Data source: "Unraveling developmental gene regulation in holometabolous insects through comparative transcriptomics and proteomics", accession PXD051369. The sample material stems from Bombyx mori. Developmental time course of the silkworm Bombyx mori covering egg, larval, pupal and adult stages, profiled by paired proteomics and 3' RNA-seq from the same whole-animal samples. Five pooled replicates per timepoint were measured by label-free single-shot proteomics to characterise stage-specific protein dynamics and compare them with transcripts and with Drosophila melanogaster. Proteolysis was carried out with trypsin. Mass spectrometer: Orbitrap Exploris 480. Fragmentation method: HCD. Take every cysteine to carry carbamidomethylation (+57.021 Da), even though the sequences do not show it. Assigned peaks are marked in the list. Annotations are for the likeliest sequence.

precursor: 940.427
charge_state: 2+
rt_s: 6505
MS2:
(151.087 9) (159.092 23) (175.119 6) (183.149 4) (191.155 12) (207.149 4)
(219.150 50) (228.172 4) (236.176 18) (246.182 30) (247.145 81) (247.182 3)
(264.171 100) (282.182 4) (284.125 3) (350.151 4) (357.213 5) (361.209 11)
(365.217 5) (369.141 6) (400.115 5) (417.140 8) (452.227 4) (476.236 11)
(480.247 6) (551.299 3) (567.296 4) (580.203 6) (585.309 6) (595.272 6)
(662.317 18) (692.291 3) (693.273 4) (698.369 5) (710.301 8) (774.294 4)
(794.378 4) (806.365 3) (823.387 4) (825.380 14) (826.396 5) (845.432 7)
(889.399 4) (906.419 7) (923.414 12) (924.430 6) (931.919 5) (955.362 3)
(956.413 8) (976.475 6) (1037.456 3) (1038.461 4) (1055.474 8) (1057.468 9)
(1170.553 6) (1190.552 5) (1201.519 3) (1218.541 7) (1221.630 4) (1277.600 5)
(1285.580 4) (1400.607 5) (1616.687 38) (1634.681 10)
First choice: not identified